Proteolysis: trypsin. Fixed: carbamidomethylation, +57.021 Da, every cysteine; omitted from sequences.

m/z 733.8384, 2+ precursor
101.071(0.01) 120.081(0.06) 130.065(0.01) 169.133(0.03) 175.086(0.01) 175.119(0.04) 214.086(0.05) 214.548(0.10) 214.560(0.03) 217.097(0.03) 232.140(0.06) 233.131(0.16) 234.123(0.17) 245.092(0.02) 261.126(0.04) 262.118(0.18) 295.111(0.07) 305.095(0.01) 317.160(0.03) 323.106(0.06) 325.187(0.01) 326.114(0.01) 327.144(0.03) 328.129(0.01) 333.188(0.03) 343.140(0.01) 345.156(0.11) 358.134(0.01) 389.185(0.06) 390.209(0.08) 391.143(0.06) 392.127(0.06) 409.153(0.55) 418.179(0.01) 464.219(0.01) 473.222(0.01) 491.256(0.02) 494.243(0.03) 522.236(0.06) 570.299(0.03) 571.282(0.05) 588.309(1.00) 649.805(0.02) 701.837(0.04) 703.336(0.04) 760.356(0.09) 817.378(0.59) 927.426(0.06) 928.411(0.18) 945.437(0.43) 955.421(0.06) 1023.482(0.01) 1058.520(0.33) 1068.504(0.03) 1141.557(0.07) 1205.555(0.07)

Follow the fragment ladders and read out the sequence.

The precursor m/z of 733.8384 at charge 2+ translates to a neutral mass of 1465.662 Da.

y fragments, read from the C-terminus, starting with one water and one proton (19.018):
y1 175.119: +156.101 = R
y2 232.140: +57.021 = G
y3 333.188: +101.048 = T
y4 390.209: +57.021 = G
y5 491.256: +101.047 = T
y6 588.309: +97.053 = P
y7 703.336: +115.027 = D
y8 760.356: +57.020 = G
y9 817.378: +57.022 = G
y10 945.437: +128.059 = Q
y11 1058.520: +113.083 = L/I
y12 1205.555: +147.035 = M(+15.99)
From: last y ion; to: whole peptide (MH+); difference: 261.11 = maybe F + N; order not shown

Starting from a proton (1.007), the b series reads from the N-terminus:
b2 262.118: +261.111 = maybe F + N; order not shown
b3 409.153: +147.035 = M(+15.99)
b4 522.236: +113.083 = L/I

So far the sequence reads <gap 261.111>M[Oxidation]LQGGDPTGTGR, with masses in place of the unread parts. Read L as L or I.

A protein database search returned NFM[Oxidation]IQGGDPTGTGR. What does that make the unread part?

The gap of 261.111 is NF, calculated 261.111.
Total: 1465.662 Da calculated, 1465.662 Da from the precursor.

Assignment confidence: 0.99
Peak annotations: 101.071 [Imm-Q], 120.081 [Imm-F], 175.119 [y1], 232.140 [y2], 233.131 [int. M[Oxidation]I-CO], 234.123 [a2], 245.092 [b2-NH3], 261.126 [int. M[Oxidation]I], 262.118 [b2], 295.111 [int. FM[Oxidation]], 333.188 [y3], 345.156 [b3-CH4SO], 358.134 [int. QGGD], 389.185 [int. M[Oxidation]IQ], 390.209 [y4], 391.143 [b3-H2O], 392.127 [b3-NH3], 409.153 [b3], 464.219 [y10-H2O 2+], 473.222 [y10 2+], 491.256 [y5], 494.243 [a4], 522.236 [b4], 570.299 [y6-H2O], 571.282 [y6-NH3], 588.309 [y6], 701.837 [prec-CH4SO 2+], 703.336 [y7], 760.356 [y8], 817.378 [y9], 927.426 [y10-H2O], 928.411 [y10-NH3], 945.437 [y10], 1058.520 [y11], 1141.557 [y12-CH4SO], 1205.555 [y12]